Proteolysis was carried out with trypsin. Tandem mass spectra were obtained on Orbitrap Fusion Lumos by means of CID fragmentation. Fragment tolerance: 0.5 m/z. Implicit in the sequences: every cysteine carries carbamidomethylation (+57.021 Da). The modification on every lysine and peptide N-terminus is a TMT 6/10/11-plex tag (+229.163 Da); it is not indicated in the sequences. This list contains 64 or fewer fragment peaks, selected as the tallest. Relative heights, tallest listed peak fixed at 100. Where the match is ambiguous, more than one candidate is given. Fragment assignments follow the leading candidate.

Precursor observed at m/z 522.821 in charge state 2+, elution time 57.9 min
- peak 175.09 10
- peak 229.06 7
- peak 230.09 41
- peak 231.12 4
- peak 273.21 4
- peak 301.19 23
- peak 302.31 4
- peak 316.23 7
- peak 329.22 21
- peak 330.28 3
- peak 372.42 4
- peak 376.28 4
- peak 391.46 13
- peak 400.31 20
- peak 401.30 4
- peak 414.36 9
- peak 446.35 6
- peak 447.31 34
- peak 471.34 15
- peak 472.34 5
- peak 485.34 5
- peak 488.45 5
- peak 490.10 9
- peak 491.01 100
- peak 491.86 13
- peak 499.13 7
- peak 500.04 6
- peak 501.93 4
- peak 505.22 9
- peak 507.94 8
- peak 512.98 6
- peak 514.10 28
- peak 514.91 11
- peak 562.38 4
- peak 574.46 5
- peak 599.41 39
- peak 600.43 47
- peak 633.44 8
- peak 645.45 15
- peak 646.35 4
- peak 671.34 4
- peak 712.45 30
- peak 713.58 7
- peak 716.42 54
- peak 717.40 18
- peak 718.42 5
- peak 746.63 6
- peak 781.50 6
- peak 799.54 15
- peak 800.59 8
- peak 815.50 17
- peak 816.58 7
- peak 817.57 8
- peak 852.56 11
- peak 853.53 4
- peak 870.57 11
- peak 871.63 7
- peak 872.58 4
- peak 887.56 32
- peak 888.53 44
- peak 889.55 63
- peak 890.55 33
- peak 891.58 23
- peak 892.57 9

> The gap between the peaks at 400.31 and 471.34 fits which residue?
The residue mass of alanine (A) is 71.04, which matches the gap of 71.03.

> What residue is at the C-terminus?
Arginine (R)

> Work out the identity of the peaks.
175.09 -> y1; 446.35 -> y4; 574.46 -> y5; 645.45 -> y6; 716.42 -> y7; 329.22 -> b1; 400.31 -> b2; 471.34 -> b3; 599.41 -> b4; 712.45 -> b5; 799.54 -> b6; 870.57 -> b7; 316.23 -> y3-NH3; 781.50 -> b6-H2O; 852.56 -> b7-H2O; 301.19 -> a1; 372.42 -> a2; 514.10 -> parent-H2O^2; 401.30 -> b2 13C; 472.34 -> b3 13C; 646.35 -> y6 13C; 713.58 -> b5 13C; 717.40 -> y7 13C; 800.59 -> b6 13C; 871.63 -> b7 13C

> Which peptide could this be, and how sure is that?
VAAQLSAR, very strong, 99%